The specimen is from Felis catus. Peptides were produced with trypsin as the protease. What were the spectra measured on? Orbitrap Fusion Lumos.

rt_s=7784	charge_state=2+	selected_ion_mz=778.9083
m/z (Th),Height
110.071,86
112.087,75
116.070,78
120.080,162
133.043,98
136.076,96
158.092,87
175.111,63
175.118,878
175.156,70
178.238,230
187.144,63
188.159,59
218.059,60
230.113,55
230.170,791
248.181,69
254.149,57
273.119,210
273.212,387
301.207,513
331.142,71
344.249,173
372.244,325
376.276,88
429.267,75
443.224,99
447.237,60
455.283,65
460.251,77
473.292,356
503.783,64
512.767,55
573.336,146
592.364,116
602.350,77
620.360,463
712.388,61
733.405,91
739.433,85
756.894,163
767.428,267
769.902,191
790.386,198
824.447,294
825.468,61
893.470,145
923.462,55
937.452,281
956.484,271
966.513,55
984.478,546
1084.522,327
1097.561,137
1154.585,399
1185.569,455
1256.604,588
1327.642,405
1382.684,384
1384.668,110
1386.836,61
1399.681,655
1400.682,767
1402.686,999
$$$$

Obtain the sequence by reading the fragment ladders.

The precursor, m/z 778.9083 with charge state 2+, has neutral mass 1555.802 Da.

The y ladder begins at 19.018 (water plus a proton) and is read from the C-terminus:
y1 175.118: +156.100 = R
y? 460.251: +285.133 = a gap (could be E + R, or V + W, in either order)
y? 573.336: +113.085 = L/I
y? 790.386: +217.050 = a gap (could be C(+57.02) + G, in either order)
y? 937.452: +147.066 = F
y? 1084.522: +147.070 = F
y? 1185.569: +101.047 = T
y? 1256.604: +71.035 = A
The gap from the last y ion to the whole peptide (MH+) is 300.21, which corresponds to A with the terminal +229.16

Here is the b series, read from the N-terminus and starting from a proton (1.007):
b1 301.207: +300.200 = A with the terminal +229.16
b2 372.244: +71.037 = A
b3 473.292: +101.048 = T
b4 620.360: +147.068 = F
b5 767.428: +147.068 = F
b6 824.447: +57.019 = G
b7 984.478: +160.031 = C(+57.02)
b8 1097.561: +113.083 = L/I
b9 1154.585: +57.024 = G
b11 1382.684: +228.099 = a gap (could be D + L/I, or E + V, or M + P, or N + N, in either order)
Delta (MH+ - H2O - last b): 156.11 = R

These steps get as far as [TMT6plex]-AATFFGC[Carbamidomethyl]LG(228.099 Da)R, leaving the gaps open. Read L as L or I.

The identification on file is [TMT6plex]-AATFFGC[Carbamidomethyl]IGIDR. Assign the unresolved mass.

228.099 = ID (calculated 228.111)
The peptide's calculated mass is 1555.802 Da.

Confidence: secure
Peak identities: 175.118 y1, 230.170 intact tag, 1256.604 y11, 984.478 b7, 301.207 b1, 620.360 b4, 1185.569 y10, 1154.585 b9, 273.212 a1, 1382.684 b11, 473.292 b3, 1084.522 y9, 372.244 b2, 824.447 b6, 937.452 y8, 956.484 a7, 767.428 b5, 273.119 y2-17, 790.386 y7, 769.902 p-18^2, 344.249 a2, 120.080 immonium F, 573.336 y5, 1097.561 b8, 592.364 a4, 443.224 y4-17, 133.043 immonium C(cam), 158.092 y1-17, 739.433 a5, 602.350 b4-18, 460.251 y4, 112.087 immonium R-17, 331.142 int. GC[Carbamidomethyl]I, 455.283 b3-18, 218.059 int. GC[Carbamidomethyl]